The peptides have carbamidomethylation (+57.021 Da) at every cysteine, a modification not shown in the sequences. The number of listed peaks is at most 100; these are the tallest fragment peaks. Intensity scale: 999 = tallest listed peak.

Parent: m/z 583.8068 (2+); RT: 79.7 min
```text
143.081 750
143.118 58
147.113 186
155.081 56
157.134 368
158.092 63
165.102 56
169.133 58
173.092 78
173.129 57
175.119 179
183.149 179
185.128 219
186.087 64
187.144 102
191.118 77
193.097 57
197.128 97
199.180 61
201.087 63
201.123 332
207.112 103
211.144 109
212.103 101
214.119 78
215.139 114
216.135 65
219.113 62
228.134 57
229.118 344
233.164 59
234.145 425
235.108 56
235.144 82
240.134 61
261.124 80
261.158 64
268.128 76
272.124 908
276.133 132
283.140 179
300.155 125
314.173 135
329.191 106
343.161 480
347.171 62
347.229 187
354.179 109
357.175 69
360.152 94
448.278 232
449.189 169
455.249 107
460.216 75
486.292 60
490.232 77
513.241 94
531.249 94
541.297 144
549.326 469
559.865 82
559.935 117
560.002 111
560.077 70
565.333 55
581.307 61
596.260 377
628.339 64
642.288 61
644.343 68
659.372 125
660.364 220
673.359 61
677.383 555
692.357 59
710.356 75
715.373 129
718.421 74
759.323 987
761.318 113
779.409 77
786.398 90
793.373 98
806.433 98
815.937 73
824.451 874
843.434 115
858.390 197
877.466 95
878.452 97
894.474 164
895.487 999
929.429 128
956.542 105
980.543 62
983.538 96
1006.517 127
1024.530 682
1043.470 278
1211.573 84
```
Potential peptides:
1. (+43.01)-VEAFQTTISK [0.99]
Formula: C51H83N13O18
Calculated monoisotopic mass: 1165.5979 Da
Error: +1.0 ppm
Cleavages seen: 9 of 9
Protein match: Proteasome activator complex subunit 2 (PSME2, Q9UL46)
Protein positions: 157-166
Precursor neutral mass: 1165.599 Da
Residues the ladder does not order: none
Fragment ions:
- b1, 143.081
- y1, 147.113
- EA-CO internal, 173.092
- IS-CO internal, 173.129
- TI-CO internal, 187.144
- AF-CO internal, 191.118
- TI-H2O internal, 197.128
- EA internal, 201.087
- IS internal, 201.123
- TI internal, 215.139
- y2-H2O, 216.135
- AF internal, 219.113
- y2, 234.145
- b2, 272.124
- FQ internal, 276.133
- b3, 343.161
- AFQ internal, 347.171
- y3, 347.229
- y4, 448.278
- b4, 490.232
- y5, 549.326
- y6-H2O, 659.372
- y6, 677.383
- y7-H2O, 806.433
- y7, 824.451
- y8, 895.487
- y9-H2O, 1006.517
- y9, 1024.530
Further peaks fit a co-eluting peptide: AIELNPANAVYFCNR (3+), giving y1 175.119, b2 185.128, b3 314.173, y3 449.189, b5 541.297, y4 596.260, y5 759.323, y6 858.390, b9 894.474, y7 929.429, y8 1043.470

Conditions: Sample from Homo sapiens. Conditions of this sample: strain: NB4; material: cells; medium: RPMI-1640; method: label-free nanoLC-MS/MS, Q Exactive, Top10 HCD. Digestion enzyme: trypsin. The experiment used HCD for fragmentation.